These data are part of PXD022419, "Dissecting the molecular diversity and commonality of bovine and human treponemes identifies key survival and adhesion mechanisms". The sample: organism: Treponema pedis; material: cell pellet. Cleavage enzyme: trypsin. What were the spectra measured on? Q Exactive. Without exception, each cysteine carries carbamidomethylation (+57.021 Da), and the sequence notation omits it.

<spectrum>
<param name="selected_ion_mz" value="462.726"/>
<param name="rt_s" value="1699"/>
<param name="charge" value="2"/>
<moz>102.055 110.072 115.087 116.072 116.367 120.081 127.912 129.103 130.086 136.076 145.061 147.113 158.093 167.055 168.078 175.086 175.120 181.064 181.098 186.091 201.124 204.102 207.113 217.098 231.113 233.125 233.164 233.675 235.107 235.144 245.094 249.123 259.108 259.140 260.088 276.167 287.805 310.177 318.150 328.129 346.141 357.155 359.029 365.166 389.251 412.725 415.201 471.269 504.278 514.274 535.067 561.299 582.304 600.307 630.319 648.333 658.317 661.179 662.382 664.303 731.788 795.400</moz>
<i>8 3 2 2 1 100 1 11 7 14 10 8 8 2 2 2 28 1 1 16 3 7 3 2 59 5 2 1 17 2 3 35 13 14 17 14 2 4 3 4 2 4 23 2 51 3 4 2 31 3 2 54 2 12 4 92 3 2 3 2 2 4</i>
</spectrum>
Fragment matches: 102.055 a1, 120.081 imm. F, 145.061 int(SG), 158.093 y1-NH3, 175.120 y1, 207.113 int(FS-CO), 217.098 int(FS-H2O), 235.107 int(FS), 249.123 a2, 259.108 b2-H2O, 259.140 y2-NH3, 260.088 int(SGD), 276.167 y2, 346.141 b3-H2O, 389.251 y3, 504.278 y4, 561.299 y5, 630.319 y6-H2O, 648.333 y6, 795.400 y7
Plausible peptides: {"EFSGDLTR": "99%"}
Modified residues: none
Monoisotopic mass: 923.4349 Da
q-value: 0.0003
Measured neutral mass: 923.437 Da